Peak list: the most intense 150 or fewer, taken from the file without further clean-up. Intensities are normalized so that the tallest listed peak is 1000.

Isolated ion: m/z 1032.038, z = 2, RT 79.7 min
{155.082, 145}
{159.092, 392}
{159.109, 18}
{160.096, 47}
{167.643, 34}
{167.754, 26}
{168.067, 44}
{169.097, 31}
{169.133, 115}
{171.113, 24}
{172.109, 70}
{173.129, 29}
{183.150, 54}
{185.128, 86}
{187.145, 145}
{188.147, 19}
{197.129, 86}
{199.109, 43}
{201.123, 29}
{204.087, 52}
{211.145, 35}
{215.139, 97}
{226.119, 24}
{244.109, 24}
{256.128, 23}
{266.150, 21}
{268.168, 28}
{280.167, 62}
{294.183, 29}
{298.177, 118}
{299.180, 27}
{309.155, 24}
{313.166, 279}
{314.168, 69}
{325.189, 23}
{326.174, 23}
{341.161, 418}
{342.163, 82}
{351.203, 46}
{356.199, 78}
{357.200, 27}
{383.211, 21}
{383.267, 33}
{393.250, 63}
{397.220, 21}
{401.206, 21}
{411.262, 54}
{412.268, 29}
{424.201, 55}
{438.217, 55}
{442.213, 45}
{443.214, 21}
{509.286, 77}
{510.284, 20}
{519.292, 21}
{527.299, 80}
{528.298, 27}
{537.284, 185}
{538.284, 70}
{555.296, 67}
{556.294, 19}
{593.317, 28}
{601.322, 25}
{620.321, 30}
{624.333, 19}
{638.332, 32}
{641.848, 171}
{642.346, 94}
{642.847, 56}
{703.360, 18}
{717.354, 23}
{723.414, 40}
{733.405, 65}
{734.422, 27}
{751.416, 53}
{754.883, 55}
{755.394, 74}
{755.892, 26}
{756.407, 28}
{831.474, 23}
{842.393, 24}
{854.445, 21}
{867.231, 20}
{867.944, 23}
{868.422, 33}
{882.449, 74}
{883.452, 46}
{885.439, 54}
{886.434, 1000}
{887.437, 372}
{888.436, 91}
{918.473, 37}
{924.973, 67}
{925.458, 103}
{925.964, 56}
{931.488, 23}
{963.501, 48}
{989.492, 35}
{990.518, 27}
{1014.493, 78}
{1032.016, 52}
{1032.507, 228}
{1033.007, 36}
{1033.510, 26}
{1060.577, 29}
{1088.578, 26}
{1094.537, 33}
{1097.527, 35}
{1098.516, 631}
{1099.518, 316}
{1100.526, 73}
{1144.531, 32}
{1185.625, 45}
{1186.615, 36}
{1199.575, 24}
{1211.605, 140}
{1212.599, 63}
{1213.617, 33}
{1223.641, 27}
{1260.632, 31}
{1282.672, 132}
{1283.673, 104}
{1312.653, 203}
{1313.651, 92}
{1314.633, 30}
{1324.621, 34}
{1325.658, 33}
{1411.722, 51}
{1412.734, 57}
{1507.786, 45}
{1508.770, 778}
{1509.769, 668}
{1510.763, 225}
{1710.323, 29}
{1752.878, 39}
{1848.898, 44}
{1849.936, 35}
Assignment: TLPGWPVTLPDPGMSLTDR(+10.01) [fairly high, 90%]
Formula: C86[13C]6H145N19[15N]4O28S; Theoretical neutral mass: 2062.0433 Da; Backbone bonds with an ion: 10 of 18; Protein: Interferon regulatory factor 3 (IRF3, Q14653); Position in protein: 237-255; Organism: Homo sapiens
Peak labels: 185.128 is y1 | 401.206 is y3 | 601.322 is y5 | 886.434 is y8 | 1098.516 is y10 | 1211.605 is y11 | 1312.653 is y12 | 1411.722 is y13 | 1508.770 is y14 | 754.883 is y14 2+ | 1848.898 is y17 | 924.973 is y17 2+ | 215.139 is b2 | 555.296 is b5 | 751.416 is b7 | 868.422 is y8-H2O | 197.129 is b2-H2O | 294.183 is b3-H2O | 351.203 is b4-H2O | 537.284 is b5-H2O | 733.405 is b7-H2O | 187.145 is a2 | 527.299 is a5 | 155.082 is internal PG | 173.129 is internal VT-CO | 183.150 is internal LP-CO | 201.123 is internal VT | 211.145 is internal LP | 244.109 is internal GW | 268.168 is internal LPG | 280.167 is internal PVT-H2O | 298.177 is internal PVT | 326.174 is internal LPD | 341.161 is internal PGW | 383.211 is internal WPV | 411.262 is internal PVTL | 438.217 is internal PGWP | 638.332 is internal PGWPVT | 159.092 is imm(W) | 160.096 is imm(W) iso1 | 188.147 is a2 iso1 | 299.180 is internal PVT iso1 | 342.163 is internal PGW iso1 | 412.268 is internal PVTL iso1 | 528.298 is a5 iso1 | 538.284 is b5-H2O iso1 | 556.294 is b5 iso1 | 887.437 is y8 iso1 | 888.436 is y8 iso2 | 1099.518 is y10 iso1 | 1100.526 is y10 iso2 | 1212.599 is y11 iso1 | 1313.651 is y12 iso1 | 1412.734 is y13 iso1 | 1509.769 is y14 iso1 | 1510.763 is y14 iso2

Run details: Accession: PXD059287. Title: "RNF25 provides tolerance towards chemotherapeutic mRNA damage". This one is from Homo sapiens. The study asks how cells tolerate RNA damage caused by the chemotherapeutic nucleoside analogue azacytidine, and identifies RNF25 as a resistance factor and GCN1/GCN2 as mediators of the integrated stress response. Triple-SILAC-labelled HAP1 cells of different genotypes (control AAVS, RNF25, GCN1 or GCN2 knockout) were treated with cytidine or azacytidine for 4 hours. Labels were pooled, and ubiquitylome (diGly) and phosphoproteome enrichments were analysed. The sample: strain: HAP1; material: cells; dose: 5 µM; time: 4 hours; extract: diGly (ubiquitin remnant) peptide enrichment. Enzymatic digestion was performed using trypsin. Tandem mass spectra were obtained on Q Exactive Plus by means of HCD fragmentation.